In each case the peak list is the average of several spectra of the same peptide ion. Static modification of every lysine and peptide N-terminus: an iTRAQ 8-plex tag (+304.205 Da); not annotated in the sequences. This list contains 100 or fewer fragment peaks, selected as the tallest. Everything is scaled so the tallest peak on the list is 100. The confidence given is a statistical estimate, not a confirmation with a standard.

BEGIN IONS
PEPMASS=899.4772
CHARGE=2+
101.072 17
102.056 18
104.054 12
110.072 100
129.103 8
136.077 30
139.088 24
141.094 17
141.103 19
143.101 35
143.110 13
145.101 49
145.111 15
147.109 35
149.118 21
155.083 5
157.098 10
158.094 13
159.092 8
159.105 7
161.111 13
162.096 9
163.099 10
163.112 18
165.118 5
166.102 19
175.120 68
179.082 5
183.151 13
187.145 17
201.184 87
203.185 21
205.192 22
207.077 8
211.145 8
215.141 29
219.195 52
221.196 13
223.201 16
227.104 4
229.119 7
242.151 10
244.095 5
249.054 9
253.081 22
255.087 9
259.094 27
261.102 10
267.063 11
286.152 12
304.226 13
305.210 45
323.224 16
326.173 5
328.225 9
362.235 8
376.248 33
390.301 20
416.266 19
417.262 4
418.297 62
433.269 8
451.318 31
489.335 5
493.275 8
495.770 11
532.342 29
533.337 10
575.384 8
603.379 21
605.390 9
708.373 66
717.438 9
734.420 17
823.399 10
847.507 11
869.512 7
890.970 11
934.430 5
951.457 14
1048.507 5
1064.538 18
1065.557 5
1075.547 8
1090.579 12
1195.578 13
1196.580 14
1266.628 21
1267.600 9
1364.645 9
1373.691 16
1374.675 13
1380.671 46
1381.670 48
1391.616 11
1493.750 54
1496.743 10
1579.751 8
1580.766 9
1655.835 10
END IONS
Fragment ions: 175.120 y1 +R, 416.266 y3 +LQ, 708.373 y5 +YE, 823.399 y6 +D, 951.457 y7 +Q, 1064.538 y8 +L, 1195.578 y9 +M, 1266.628 y10 +A, 1380.671 y11 +N, 418.297 b1 +I, 532.342 b2 +N, 603.379 b3 +A, 734.420 b4 +M, 847.507 b5 +L, 1090.579 b7 +QD, 158.094 y1-NH3, 286.152 y2-NH3, 934.430 y7-NH3, 390.301 a1, 575.384 a3, 890.970 parent-NH3²⁺, 101.072 Imm-Q, 102.056 Imm-E, 104.054 Imm-M, 136.077 Imm-Y, 305.210 whole tag, 417.262 y3+i, 533.337 b2+i, 1065.557 y8+i, 1196.580 y9+i, 1381.670 y11+i
Peptide call: INAMLQDYELQR
Match confidence: 99%
Chemical formula: C71[13C]7H128N21[15N]O24S

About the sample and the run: Source species: Escherichia coli. Fragmented using HCD.